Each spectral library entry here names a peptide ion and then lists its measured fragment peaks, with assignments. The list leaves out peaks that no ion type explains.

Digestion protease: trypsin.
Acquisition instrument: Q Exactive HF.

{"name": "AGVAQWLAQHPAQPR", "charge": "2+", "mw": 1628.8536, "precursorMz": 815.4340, "ms2": [[101.071, 11, "a2"], [110.071, 15, "imm. H"], [159.092, 7, "imm. W"], [175.118, 22, "y1"], [200.102, 18, "int(AQ)"], [228.133, 37, "b3"], [255.146, 8, "y2-NH3"], [271.177, 10, "a4"], [272.171, 45, "y2"], [299.170, 27, "b4"], [315.144, 6, "int(QW)"], [386.182, 8, "int(AQW)"], [399.234, 7, "a5"], [400.230, 8, "y3"], [410.206, 8, "b5-NH3"], [427.229, 12, "b5"], [471.267, 9, "y4"], [568.318, 100, "y5"], [585.314, 8, "a6"], [596.285, 10, "b6-NH3"], [602.325, 9, "y10²⁺"], [613.307, 12, "b6"], [701.868, 11, "y12²⁺"], [705.376, 54, "y6"], [726.390, 7, "b7"], [797.430, 15, "b8"], [833.441, 36, "y7"], [904.470, 85, "y8"], [1017.557, 71, "y9"], [1062.543, 14, "b10"], [1203.633, 49, "y10"], [1331.702, 12, "y11"], [1402.716, 6, "y12"]]}
Assignment confidence: 0.99